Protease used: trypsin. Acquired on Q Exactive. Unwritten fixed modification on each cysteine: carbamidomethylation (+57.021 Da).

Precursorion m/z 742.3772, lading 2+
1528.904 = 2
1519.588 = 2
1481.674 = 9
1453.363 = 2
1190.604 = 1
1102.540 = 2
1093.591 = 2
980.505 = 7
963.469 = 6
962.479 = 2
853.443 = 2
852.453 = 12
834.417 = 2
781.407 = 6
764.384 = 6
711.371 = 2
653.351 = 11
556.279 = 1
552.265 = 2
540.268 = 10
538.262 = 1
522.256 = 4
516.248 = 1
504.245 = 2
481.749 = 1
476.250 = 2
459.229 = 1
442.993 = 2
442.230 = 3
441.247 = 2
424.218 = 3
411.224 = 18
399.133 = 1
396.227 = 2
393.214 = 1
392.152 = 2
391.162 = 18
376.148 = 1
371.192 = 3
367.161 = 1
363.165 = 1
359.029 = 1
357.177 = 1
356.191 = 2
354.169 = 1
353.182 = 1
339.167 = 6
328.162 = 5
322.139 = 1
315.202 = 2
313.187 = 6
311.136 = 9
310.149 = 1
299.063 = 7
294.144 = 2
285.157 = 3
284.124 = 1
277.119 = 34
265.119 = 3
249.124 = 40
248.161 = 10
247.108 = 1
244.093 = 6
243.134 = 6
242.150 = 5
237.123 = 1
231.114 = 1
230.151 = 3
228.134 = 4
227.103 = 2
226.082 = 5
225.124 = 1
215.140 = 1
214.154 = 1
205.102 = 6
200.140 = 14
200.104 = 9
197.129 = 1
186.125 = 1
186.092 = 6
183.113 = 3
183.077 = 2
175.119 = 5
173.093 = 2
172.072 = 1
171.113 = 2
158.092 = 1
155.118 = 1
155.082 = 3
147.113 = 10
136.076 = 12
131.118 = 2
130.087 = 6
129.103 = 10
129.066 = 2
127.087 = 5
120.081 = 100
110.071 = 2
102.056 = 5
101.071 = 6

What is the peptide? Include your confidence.
FENLQAQLEYTK
Confidence in the match: 99%

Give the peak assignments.
147.113 -> y1, 248.161 -> y2, 411.224 -> y3, 540.268 -> y4, 653.351 -> y5, 781.407 -> y6, 852.453 -> y7, 980.505 -> y8, 1093.591 -> y9, 277.119 -> b2, 391.162 -> b3, 504.245 -> b4, 129.103 -> y1-H2O, 130.087 -> y1-NH3, 230.151 -> y2-H2O, 393.214 -> y3-H2O, 522.256 -> y4-H2O, 764.384 -> y6-NH3, 481.749 -> y8-H2O++, 1190.604 -> y10-NH3, 249.124 -> a2, 363.165 -> a3, 476.250 -> a4, 200.104 -> int(QA), 200.140 -> int(NL-CO), 214.154 -> int(LQ-CO), 215.140 -> int(LE-CO), 225.124 -> int(LE-H2O), 226.082 -> int(EN-H2O), 228.134 -> int(NL), 237.123 -> int(YT-CO), 242.150 -> int(LQ), 243.134 -> int(LE), 244.093 -> int(EN), 247.108 -> int(YT-H2O), 265.119 -> int(YT), 313.187 -> int(LQA), 328.162 -> int(QAQ), 339.167 -> int(ENL-H2O), 353.182 -> int(QLE-H2O), 356.191 -> int(NLQ), 357.177 -> int(ENL), 371.192 -> int(QLE), 441.247 -> int(LQAQ), 442.230 -> int(AQLE), 101.071 -> imm Q, 102.056 -> imm E, 120.081 -> imm F, 136.076 -> imm Y

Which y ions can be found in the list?
y1, y2, y3, y4, y5, y6, y7, y8 and y9.